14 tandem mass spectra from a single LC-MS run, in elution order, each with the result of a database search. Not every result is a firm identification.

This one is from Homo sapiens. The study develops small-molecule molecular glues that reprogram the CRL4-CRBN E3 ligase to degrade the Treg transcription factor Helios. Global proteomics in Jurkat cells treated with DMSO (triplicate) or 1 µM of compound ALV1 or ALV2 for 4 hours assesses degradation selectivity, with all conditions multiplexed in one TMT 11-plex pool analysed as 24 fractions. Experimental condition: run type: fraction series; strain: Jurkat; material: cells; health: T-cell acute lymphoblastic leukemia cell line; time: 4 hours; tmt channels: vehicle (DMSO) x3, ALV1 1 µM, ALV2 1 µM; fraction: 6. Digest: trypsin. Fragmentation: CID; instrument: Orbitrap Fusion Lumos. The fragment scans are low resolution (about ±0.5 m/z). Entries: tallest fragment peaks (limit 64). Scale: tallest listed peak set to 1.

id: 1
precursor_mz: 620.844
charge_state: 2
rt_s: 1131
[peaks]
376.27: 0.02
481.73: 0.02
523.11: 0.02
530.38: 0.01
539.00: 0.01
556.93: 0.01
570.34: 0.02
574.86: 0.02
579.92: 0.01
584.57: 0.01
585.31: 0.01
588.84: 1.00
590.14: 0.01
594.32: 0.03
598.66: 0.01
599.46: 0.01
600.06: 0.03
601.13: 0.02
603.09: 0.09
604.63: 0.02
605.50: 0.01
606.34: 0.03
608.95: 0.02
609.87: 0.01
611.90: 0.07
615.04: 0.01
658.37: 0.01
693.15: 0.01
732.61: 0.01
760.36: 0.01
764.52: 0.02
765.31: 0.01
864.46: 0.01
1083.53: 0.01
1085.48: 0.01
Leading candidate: (tmt)-M(ox)VC(cam)TGAK(tmt)
P(correct): 95%
Modified residues: a TMT 6/10/11-plex tag on the N-terminus, oxidation on M1, carbamidomethylation on C3 and a TMT 6/10/11-plex tag on K7; Calculated monoisotopic mass: 1239.6721 Da; Bond coverage: 0 of 6; Neutral mass: 1239.673 Da
Annotated peaks: 611.90 parent-18(2+)

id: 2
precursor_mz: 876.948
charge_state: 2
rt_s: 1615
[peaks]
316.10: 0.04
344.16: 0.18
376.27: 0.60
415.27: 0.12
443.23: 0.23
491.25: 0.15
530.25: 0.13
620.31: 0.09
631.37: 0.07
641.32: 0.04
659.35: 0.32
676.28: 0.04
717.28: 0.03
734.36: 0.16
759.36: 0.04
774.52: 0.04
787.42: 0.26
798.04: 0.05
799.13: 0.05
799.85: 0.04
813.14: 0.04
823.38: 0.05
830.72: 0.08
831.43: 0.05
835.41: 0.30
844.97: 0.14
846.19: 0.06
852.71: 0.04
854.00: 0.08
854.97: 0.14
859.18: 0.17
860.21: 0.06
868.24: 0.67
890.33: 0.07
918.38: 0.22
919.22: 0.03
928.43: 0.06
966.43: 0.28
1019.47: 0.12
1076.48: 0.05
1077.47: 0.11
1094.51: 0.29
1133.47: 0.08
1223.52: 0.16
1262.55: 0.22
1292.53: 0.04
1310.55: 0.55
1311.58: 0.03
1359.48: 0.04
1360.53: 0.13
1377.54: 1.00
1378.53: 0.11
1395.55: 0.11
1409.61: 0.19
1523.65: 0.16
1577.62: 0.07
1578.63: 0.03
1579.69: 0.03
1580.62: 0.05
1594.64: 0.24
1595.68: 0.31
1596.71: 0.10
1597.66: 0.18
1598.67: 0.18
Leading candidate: (tmt)-NVSEQMTNEDK(tmt)
P(correct): 99%
Modified residues: a TMT 6/10/11-plex tag on the N-terminus and a TMT 6/10/11-plex tag on K11; Calculated monoisotopic mass: 1751.8766 Da; Bond coverage: 10 of 10; Protein's organism: Homo sapiens; Neutral mass: 1751.881 Da
Annotated peaks: 316.10 a1, 344.16 b1, 376.27 y1, 415.27 a2, 443.23 b2, 491.25 y2, 530.25 b3, 620.31 y3, 631.37 a4, 641.32 b4-18, 659.35 b4, 717.28 y4-17, 734.36 y4, 759.36 a5, 787.42 b5, 835.41 y5, 868.24 parent-18(2+), 890.33 a6, 918.38 b6, 919.22 b6+i, 966.43 y6, 1019.47 b7, 1076.48 y7-18, 1077.47 y7-17, 1094.51 y7, 1133.47 b8, 1223.52 y8, 1262.55 b9, 1292.53 y9-18, 1310.55 y9, 1311.58 y9+i, 1359.48 b10-18, 1360.53 b10-17, 1377.54 b10, 1378.53 b10+i, 1409.61 y10

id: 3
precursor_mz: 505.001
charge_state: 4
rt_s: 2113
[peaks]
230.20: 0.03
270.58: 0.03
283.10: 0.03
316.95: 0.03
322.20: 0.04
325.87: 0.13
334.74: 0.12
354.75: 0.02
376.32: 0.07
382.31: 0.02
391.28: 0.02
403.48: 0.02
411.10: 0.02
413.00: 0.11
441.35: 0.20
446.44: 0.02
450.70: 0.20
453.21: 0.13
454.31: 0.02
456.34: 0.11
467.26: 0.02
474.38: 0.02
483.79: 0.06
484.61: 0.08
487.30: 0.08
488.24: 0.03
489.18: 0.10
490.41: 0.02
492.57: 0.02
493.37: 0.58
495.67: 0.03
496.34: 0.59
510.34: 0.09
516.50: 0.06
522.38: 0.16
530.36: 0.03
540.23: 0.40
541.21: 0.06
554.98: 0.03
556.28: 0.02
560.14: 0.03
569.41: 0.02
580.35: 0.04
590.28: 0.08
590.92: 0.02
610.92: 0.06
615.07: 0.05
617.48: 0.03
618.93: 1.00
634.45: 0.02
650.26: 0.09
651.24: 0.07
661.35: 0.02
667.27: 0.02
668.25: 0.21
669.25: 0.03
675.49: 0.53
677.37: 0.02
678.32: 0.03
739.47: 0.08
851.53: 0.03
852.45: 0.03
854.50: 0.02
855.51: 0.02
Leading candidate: (tmt)-VLHHM(ox)GGMAGLQSMM(ox)R
P(correct): 70%
Other contenders: (tmt)-VLHHM(ox)GGMAGLQSM(ox)MR (prob. 15%); (tmt)-VLHHMGGM(ox)AGLQSMM(ox)R (prob. 10%)
Protein's organism: Homo sapiens; Neutral mass: 2015.975 Da
Annotated peaks (first sequence): 322.20 y2, 334.74 y5(2+), 413.00 b10(3+), 450.70 b11(3+), 453.21 y3, 454.31 y3+i, 489.18 b7(2+), 493.37 b12(3+), 522.38 b13(3+) or y4-18, 540.23 y4, 541.21 y4+i, 554.98 b8(2+), 590.28 b9(2+), 618.93 b10(2+), 650.26 y5-18, 668.25 y5, 669.25 y5+i, 675.49 b11(2+), 739.47 b12(2+)

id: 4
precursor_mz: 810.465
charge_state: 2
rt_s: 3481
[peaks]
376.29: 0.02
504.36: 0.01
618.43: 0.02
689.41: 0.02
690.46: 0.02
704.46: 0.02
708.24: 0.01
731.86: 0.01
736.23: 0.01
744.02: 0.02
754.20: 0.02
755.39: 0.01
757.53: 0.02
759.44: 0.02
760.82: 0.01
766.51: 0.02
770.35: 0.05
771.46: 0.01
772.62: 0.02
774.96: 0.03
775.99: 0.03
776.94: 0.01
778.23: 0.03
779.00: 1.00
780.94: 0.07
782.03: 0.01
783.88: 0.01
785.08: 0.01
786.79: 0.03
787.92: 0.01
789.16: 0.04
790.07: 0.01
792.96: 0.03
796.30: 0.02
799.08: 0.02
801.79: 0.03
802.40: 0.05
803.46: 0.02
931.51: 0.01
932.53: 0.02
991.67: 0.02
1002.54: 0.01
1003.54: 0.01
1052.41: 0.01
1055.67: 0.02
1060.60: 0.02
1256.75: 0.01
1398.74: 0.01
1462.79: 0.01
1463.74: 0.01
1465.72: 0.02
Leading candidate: (tmt)-AM(ox)LQEIANQK(tmt)
P(correct): 90%
Modified residues: a TMT 6/10/11-plex tag on the N-terminus, oxidation on M2 and a TMT 6/10/11-plex tag on K10; Calculated monoisotopic mass: 1618.9118 Da; Bond coverage: 2 of 9; Protein's organism: Homo sapiens; Neutral mass: 1618.915 Da
Annotated peaks: 376.29 y1, 802.40 y5, 803.46 y5+i

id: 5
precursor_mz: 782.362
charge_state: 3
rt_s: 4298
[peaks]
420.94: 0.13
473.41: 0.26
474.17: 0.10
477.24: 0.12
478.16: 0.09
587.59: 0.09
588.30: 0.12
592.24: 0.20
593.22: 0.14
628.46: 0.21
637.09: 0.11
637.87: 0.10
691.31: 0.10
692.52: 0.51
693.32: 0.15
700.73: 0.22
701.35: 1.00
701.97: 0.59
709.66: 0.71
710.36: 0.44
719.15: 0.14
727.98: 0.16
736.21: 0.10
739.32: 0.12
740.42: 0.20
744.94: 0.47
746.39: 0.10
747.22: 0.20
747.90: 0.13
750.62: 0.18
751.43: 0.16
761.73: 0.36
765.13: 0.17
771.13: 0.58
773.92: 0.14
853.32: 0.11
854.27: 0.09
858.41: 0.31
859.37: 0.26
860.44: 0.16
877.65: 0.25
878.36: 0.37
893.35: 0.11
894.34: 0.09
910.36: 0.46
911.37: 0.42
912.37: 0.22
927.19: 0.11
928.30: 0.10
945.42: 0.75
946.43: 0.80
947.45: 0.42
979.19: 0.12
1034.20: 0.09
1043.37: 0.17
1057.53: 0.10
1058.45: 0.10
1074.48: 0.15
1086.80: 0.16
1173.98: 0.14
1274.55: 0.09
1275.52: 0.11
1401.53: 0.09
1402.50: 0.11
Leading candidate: (tmt)-DTPDSLSPETYGNFDSQSR
P(correct): 99%
Modified residues: a TMT 6/10/11-plex tag on the N-terminus; Calculated monoisotopic mass: 2344.0658 Da; Bond coverage: 9 of 18; Protein's organism: Homo sapiens; Neutral mass: 2344.064 Da
Annotated peaks: 477.24 y4, 587.59 y10(2+), 592.24 y5, 637.09 b10(2+), 700.73 y12(2+), 739.32 y6, 853.32 y7, 858.41 b6, 877.65 b14(2+), 910.36 y8, 945.42 b7

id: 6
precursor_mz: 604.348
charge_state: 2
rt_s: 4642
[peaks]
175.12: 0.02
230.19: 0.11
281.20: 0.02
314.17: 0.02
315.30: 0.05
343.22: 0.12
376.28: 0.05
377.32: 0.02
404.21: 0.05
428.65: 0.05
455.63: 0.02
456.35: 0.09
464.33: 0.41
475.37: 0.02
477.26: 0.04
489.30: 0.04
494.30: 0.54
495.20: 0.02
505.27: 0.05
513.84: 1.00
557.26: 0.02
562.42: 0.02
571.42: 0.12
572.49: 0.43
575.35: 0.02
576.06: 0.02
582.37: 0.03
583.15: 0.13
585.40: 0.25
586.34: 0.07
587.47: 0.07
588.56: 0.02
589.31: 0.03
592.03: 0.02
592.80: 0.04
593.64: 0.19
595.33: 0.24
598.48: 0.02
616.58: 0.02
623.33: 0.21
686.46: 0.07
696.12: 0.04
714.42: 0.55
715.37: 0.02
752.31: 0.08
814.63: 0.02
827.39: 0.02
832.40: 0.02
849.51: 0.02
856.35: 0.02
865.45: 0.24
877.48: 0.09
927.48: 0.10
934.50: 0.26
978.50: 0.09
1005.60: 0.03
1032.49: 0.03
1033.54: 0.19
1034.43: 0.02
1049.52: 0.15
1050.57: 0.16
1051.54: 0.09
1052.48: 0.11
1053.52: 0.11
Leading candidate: (tmt)-LLEEYGVR
P(correct): 99%
Modified residues: a TMT 6/10/11-plex tag on the N-terminus; Calculated monoisotopic mass: 1206.6811 Da; Bond coverage: 7 of 7; Protein's organism: Homo sapiens; Neutral mass: 1206.681 Da
Annotated peaks: 175.12 y1, 315.30 a1, 343.22 b1, 456.35 b2, 477.26 y4-17, 494.30 y4, 495.20 y4+i, 585.40 b3, 586.34 b3+i, 595.33 parent-18(2+), 623.33 y5, 686.46 a4, 714.42 b4, 715.37 b4+i, 752.31 y6, 849.51 a5, 865.45 y7, 877.48 b5, 934.50 b6, 1005.60 a7, 1033.54 b7, 1034.43 b7+i

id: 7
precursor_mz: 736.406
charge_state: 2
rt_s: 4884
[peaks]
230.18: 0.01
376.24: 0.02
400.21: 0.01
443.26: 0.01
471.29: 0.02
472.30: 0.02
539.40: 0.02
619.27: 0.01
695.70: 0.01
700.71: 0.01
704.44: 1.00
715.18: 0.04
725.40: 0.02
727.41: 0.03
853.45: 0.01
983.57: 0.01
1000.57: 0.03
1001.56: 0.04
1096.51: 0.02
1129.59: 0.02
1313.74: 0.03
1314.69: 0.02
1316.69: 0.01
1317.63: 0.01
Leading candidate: (tmt)-ELM(ox)QWYK(tmt)
P(correct): 90%
Modified residues: a TMT 6/10/11-plex tag on the N-terminus, oxidation on M3 and a TMT 6/10/11-plex tag on K7; Calculated monoisotopic mass: 1470.7947 Da; Bond coverage: 5 of 6; Protein's organism: Homo sapiens; Neutral mass: 1470.797 Da
Annotated peaks: 376.24 y1, 472.30 b2, 539.40 y2, 619.27 b3, 725.40 y3, 727.41 parent-18(2+), 1000.57 y5

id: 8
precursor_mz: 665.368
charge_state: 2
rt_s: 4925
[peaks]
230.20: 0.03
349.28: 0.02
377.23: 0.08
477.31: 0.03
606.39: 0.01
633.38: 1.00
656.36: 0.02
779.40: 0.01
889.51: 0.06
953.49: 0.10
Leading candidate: (tmt)-FPGEFM(ox)K(tmt)
P(correct): 60%
Neutral mass: 1328.721 Da
Annotated peaks: 349.28 a1, 377.23 b1, 477.31 y6(2+), 953.49 y6

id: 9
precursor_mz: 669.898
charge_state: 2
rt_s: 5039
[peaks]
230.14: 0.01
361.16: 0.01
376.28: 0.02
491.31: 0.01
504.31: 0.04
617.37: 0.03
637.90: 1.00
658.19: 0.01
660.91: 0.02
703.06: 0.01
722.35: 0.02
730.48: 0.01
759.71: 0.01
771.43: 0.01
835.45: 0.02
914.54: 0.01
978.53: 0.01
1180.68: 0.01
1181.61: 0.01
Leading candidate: (tmt)-MM(ox)TILGAK(tmt)
P(correct): 85%
Modified residues: a TMT 6/10/11-plex tag on the N-terminus, oxidation on M2 and a TMT 6/10/11-plex tag on K8; Calculated monoisotopic mass: 1337.7817 Da; Bond coverage: 4 of 7; Protein's organism: Homo sapiens; Neutral mass: 1337.781 Da
Annotated peaks: 361.16 b1, 376.28 y1, 504.31 y3, 617.37 y4, 660.91 parent-18(2+), 722.35 b4, 835.45 b5

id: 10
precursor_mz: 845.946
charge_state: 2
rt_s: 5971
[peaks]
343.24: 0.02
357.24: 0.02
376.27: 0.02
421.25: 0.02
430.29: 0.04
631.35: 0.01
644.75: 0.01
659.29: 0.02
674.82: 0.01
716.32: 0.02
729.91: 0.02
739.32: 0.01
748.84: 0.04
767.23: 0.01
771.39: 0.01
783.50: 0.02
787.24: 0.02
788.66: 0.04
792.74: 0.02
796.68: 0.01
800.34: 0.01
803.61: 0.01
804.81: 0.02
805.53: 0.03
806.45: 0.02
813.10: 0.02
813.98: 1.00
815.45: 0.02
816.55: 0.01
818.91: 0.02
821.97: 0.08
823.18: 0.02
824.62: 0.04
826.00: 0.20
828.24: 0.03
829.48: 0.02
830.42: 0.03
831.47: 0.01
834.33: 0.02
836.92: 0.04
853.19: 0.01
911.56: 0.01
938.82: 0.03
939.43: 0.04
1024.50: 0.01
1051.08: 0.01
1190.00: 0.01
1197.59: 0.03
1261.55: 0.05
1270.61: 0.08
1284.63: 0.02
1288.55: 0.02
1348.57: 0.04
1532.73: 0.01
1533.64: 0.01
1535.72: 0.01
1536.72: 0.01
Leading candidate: (tmt)-LSPGAQQLMDM(ox)VR
P(correct): 90%
Modified residues: a TMT 6/10/11-plex tag on the N-terminus and oxidation on M11; Calculated monoisotopic mass: 1689.8745 Da; Bond coverage: 4 of 12; Protein's organism: Homo sapiens; Neutral mass: 1689.877 Da
Annotated peaks: 343.24 b1, 421.25 y3, 430.29 b2, 783.50 b6, 836.92 parent-18(2+), 1261.55 y11, 1270.61 b10, 1348.57 y12

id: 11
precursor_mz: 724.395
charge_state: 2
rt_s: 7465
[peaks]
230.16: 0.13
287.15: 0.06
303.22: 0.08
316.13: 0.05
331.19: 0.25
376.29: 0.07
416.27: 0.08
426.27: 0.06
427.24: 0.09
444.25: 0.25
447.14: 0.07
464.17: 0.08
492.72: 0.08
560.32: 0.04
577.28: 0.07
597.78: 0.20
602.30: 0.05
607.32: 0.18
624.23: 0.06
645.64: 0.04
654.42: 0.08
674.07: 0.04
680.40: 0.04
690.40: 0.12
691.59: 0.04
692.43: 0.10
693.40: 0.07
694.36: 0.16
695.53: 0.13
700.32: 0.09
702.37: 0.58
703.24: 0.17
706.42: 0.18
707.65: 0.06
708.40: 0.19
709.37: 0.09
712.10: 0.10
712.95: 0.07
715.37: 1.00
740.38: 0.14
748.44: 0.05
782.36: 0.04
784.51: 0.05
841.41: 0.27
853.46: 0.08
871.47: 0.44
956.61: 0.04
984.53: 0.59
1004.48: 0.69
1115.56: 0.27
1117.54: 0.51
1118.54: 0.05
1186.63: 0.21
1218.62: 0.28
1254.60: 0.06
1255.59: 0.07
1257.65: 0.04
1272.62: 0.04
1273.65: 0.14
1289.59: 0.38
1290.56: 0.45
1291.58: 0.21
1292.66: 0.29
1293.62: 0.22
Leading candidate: (tmt)-TIYTYIMASR
P(correct): 99%
Modified residues: a TMT 6/10/11-plex tag on the N-terminus; Calculated monoisotopic mass: 1446.7744 Da; Bond coverage: 9 of 9; Protein's organism: Homo sapiens; Neutral mass: 1446.775 Da
Annotated peaks: 303.22 a1, 316.13 y3-17, 331.19 b1, 416.27 a2, 426.27 b2-18, 427.24 b2-17, 444.25 b2, 447.14 y4-17, 464.17 y4, 560.32 y5-17, 577.28 y5, 607.32 b3, 680.40 a4, 690.40 b4-18, 691.59 b4-18+i, 708.40 b4, 709.37 b4+i, 715.37 parent-18(2+), 740.38 y6, 841.41 y7, 853.46 b5-18, 871.47 b5, 956.61 a6, 984.53 b6, 1004.48 y8, 1115.56 b7, 1117.54 y9, 1118.54 y9+i, 1186.63 b8, 1255.59 b9-18, 1273.65 b9

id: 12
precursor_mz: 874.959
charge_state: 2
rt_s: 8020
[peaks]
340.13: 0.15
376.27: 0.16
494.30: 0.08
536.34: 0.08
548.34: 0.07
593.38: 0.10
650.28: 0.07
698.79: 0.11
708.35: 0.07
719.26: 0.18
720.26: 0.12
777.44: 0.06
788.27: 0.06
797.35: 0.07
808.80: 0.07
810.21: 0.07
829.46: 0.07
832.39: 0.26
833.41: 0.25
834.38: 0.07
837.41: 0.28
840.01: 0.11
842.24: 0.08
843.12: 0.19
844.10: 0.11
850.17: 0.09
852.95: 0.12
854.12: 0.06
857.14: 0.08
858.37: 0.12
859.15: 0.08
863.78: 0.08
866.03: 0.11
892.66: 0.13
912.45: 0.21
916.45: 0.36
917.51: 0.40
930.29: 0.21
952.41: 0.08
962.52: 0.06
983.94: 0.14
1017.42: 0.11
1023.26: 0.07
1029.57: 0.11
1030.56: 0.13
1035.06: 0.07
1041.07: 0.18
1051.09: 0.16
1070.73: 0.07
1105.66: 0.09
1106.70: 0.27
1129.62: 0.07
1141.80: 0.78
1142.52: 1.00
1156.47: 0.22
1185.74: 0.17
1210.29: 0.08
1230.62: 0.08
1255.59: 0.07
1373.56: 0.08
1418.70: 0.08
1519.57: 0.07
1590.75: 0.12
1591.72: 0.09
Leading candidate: (tmt)-TYVGFDMGIC(cam)K(tmt)
P(correct): 90%
Modified residues: a TMT 6/10/11-plex tag on the N-terminus, carbamidomethylation on C10 and a TMT 6/10/11-plex tag on K11; Calculated monoisotopic mass: 1747.9043 Da; Bond coverage: 8 of 10; Protein's organism: Homo sapiens; Neutral mass: 1747.903 Da
Annotated peaks: 376.27 y1, 494.30 b2, 536.34 y2, 593.38 b3, 650.28 b4, 797.35 b5, 837.41 y5, 866.03 parent-18(2+), 912.45 b6, 952.41 y6, 1156.47 y8, 1255.59 y9, 1373.56 b10, 1418.70 y10

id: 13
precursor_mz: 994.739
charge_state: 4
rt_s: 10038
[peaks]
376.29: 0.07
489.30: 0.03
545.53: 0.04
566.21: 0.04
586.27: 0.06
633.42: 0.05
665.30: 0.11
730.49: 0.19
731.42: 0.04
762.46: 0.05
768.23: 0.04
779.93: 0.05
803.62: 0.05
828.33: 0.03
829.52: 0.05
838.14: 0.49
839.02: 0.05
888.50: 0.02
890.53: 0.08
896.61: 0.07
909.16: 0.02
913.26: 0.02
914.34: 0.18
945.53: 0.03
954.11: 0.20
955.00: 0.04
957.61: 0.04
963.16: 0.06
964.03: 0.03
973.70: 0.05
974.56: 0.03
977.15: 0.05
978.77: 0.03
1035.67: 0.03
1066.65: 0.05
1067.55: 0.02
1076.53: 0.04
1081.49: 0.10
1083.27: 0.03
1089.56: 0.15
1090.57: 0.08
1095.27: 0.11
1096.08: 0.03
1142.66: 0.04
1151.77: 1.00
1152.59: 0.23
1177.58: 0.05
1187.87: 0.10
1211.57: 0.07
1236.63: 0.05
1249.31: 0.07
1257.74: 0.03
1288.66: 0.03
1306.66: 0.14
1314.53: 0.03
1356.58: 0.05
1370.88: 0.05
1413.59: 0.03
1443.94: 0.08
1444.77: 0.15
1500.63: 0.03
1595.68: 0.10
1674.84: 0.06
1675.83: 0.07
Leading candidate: (tmt)-YFNPTGAHASGC(cam)IGEDPQGIPNNLM(ox)PYVSQVAIGR
P(correct): 90%
Modified residues: a TMT 6/10/11-plex tag on the N-terminus, carbamidomethylation on C12 and oxidation on M25; Calculated monoisotopic mass: 3974.9246 Da; Bond coverage: 10 of 34; Protein's organism: Homo sapiens; Neutral mass: 3974.927 Da
Annotated peaks: 545.53 y10(2+), 730.49 y7, 731.42 y7+i, 803.62 b13(2+), 829.52 y8, 838.14 y15(2+), 896.61 b15(2+), 954.11 b16(2+), 1035.67 y19(2+), 1066.65 b18(2+), 1089.56 y10, 1090.57 y10+i, 1095.27 b19(2+), 1151.77 b20(2+), 1236.63 y11, 1370.88 b24(2+), 1674.84 y15, 1675.83 y15+i

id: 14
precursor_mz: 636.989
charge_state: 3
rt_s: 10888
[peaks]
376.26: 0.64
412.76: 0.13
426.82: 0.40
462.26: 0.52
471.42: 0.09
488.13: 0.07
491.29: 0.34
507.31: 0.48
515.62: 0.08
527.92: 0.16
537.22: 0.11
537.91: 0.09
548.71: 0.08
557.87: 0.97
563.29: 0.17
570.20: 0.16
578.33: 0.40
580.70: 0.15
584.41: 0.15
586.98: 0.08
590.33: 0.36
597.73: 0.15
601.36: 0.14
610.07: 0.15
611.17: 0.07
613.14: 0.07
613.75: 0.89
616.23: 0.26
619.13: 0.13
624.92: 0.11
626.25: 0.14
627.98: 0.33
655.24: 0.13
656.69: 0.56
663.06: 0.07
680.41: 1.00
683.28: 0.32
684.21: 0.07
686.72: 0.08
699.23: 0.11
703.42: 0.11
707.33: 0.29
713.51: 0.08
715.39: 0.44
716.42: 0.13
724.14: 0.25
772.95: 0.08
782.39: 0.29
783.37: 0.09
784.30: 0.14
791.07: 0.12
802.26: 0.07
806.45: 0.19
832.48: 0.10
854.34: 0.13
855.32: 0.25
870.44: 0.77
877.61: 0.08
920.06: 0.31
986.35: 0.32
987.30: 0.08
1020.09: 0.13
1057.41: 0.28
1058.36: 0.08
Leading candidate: (tmt)-QLIMHAMAEWYMR
P(correct): 99%
Modified residues: a TMT 6/10/11-plex tag on the N-terminus; Calculated monoisotopic mass: 1907.9411 Da; Bond coverage: 9 of 12; Protein's organism: Homo sapiens; Neutral mass: 1907.945 Da
Annotated peaks: 426.82 b5(2+), 462.26 b6(2+), 471.42 b2, 527.92 b7(2+), 563.29 b8(2+), 584.41 b3, 597.73 y9(2+), 627.98 b9(2+), 655.24 y4, 663.06 y10(2+), 715.39 b4, 716.42 b4+i, 784.30 y5, 802.26 b11(2+), 855.32 y6, 986.35 y7, 987.30 y7+i, 1057.41 y8, 1058.36 y8+i